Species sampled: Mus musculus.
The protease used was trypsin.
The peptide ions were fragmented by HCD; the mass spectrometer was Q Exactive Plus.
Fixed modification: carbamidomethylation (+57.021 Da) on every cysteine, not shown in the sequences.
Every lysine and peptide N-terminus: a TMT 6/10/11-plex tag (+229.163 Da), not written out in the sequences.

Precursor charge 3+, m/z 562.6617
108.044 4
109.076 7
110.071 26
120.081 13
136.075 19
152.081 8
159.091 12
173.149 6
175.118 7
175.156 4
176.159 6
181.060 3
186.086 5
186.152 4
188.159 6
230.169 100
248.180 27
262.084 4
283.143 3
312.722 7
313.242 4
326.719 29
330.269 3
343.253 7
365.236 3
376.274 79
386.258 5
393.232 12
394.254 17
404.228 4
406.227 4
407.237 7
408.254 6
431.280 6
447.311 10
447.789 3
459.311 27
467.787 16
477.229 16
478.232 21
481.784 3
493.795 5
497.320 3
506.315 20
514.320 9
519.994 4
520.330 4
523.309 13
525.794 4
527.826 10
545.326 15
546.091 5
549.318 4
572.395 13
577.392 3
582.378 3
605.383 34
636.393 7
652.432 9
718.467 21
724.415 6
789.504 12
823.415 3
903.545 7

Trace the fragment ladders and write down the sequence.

A neutral mass of 1684.963 Da follows from the precursor at m/z 562.6617 with charge 3+.

y fragments, read from the C-terminus, starting with one water and one proton (19.018):
y1 376.274: +357.256 = K(+229.16)
y2 523.309: +147.035 = M(+15.99)
y3 636.393: +113.084 = L/I
MH+ minus the last y ion: 1049.58 = a stretch that the mass alone does not identify

b ladder (N-terminus first), start = proton (1.007):
b1 393.232: +392.225 = Y with the terminal +229.16
b2 506.315: +113.083 = L/I
b3 605.383: +99.068 = V
b4 718.467: +113.084 = L/I
b5 789.504: +71.037 = A
b6 903.545: +114.041 = N

From b 903.545, y 636.393 and the neutral mass: 147.04 = M(+15.99)

So the match is YLVLANM(ox)LM(ox)K, and its mass works out to 1684.966 Da. The ladders do not distinguish L from I.

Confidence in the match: 0.99
Peak assignments:
136.075  Y immonium
230.169  whole tag
365.236  a1
376.274  y1
393.232  b1
459.311  y2-CH4SO
506.315  b2
523.309  y2
572.395  y3-CH4SO
577.392  a3
605.383  b3
636.393  y3
718.467  b4
789.504  b5
903.545  b6